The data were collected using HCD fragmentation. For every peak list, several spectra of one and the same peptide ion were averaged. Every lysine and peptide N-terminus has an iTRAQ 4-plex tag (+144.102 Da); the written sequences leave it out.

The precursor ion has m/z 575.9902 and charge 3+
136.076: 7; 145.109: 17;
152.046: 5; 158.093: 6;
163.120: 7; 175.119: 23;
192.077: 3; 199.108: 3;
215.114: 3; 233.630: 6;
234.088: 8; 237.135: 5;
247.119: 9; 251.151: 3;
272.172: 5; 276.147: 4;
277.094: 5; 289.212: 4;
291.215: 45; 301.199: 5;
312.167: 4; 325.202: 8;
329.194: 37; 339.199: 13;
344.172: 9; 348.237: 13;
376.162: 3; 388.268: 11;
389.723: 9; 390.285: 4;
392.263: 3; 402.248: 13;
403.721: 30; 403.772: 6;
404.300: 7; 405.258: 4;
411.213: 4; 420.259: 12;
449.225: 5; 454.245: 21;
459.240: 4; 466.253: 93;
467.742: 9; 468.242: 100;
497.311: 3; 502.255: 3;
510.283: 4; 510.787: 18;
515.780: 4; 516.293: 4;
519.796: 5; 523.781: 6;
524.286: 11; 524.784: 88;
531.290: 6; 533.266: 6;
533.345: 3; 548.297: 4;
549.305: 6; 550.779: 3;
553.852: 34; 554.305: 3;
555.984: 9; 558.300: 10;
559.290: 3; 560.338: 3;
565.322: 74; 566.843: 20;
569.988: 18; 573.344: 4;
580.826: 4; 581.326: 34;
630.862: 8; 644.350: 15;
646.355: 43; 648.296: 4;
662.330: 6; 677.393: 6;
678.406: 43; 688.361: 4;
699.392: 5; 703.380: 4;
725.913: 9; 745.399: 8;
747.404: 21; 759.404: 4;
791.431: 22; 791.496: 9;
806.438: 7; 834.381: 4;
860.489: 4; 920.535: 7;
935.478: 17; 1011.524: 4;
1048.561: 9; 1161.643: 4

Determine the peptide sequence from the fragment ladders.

Precursor (3+) at m/z 575.9902: neutral mass 1724.949 Da.

y ladder, read from the C-terminal end, beginning with water plus a proton (19.018):
y1 175.119: +156.101 = R
y2 272.172: +97.053 = P
y3 329.194: +57.022 = G
y4 466.253: +137.059 = H
y5 565.322: +99.069 = V
y6 678.406: +113.084 = L/I
y7 791.496: +113.090 = L/I
y8 920.535: +129.039 = E
From the last y ion to the whole peptide (MH+): 805.42 = an open gap

From the N-terminus, the b series, with one proton (1.007) as its origin:
b1 276.147: +275.140 = M with the terminal +144.10
b3 677.393: +401.246 = maybe E + K(+144.10); order not shown
b4 806.438: +129.045 = E
b5 935.478: +129.040 = E
b6 1048.561: +113.083 = L/I
b7 1161.643: +113.082 = L/I

Combined: M<gap 401.246>EELLVHGPR. These steps give only the mass of each gap. I and L are not distinguished.

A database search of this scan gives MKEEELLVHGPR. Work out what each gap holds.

The gap of 401.246 is K[+144.1021]E, calculated 401.240.
The whole peptide comes to 1724.949 Da, against 1724.949 measured.

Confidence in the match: 99%
Annotated peaks:
145.109  intact tag
158.093  y1-NH3
175.119  y1
233.630  y4^2
237.135  int VH
272.172  y2
276.147  b1
312.167  y3-NH3
329.194  y3
339.199  b3^2
402.248  int KE
403.721  b4^2
449.225  y4-NH3
459.240  b5-H2O^2
466.253  y4
468.242  b5^2
515.780  b6-H2O^2
524.784  b6^2
531.290  int KEE
548.297  y5-NH3
565.322  y5
569.988  parent-H2O^3
581.326  b7^2
630.862  b8^2
677.393  b3
678.406  y6
699.392  b9^2
725.913  y11^2
791.496  y7
806.438  b4
920.535  y8
935.478  b5
1048.561  b6
1161.643  b7